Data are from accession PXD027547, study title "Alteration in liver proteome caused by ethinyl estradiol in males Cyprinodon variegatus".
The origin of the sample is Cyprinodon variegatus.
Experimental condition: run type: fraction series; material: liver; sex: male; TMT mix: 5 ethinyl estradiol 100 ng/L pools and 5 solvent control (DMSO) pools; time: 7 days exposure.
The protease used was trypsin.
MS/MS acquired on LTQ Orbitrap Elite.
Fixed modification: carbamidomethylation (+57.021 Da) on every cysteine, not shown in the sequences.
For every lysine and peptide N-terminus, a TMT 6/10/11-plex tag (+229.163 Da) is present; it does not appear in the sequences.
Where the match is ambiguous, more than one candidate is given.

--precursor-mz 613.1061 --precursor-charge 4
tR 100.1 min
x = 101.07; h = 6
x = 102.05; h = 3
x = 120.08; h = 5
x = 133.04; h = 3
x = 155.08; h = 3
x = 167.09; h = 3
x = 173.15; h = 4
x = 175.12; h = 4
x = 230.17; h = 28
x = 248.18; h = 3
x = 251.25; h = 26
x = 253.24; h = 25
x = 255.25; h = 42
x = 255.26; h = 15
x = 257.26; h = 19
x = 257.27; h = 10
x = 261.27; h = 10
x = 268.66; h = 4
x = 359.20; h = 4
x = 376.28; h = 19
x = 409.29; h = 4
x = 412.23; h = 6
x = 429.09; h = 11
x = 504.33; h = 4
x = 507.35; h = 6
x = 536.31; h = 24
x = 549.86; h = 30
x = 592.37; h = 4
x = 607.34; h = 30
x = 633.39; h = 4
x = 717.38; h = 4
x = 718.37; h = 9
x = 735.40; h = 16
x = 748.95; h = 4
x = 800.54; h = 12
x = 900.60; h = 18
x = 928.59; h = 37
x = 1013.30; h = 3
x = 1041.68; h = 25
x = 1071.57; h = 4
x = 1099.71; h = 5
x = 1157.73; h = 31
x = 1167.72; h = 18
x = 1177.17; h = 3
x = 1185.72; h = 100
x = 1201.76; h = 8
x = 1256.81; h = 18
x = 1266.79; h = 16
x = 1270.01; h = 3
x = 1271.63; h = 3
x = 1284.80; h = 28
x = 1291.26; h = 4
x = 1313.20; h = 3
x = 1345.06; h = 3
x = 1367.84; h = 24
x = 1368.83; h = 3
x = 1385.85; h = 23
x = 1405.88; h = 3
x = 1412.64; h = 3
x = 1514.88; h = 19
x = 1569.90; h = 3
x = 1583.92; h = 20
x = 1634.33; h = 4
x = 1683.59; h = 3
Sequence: KVNQIGSVTESIQACK 50%; KVNQIGSVTESLQACK 50%
I/L variants: identical fragment masses.
Measured neutral mass: 2448.395 Da
Labelled peaks (first sequence): 376.28 [y1+] | 536.31 [y2+] | 268.66 [y2++] | 607.34 [y3+] | 735.40 [y4+] | 800.54 [b3+] | 928.59 [b4+] | 1041.68 [b5+] | 549.86 [b6++] | 1284.80 [b8+] | 1385.85 [b9+] | 1514.88 [b10+] | 718.37 [y4-NH3+] | 1167.72 [b7-H2O+] | 1266.79 [b8-H2O+] | 1367.84 [b9-H2O+] | 1368.83 [b9-NH3+] | 748.95 [b10-H2O++] | 1583.92 [b11-H2O+] | 900.60 [a4+] | 1256.81 [a8+] | 101.07 [imm. Q] | 102.05 [imm. E] | 133.04 [imm. C(cam)] | 230.17 [tag ion]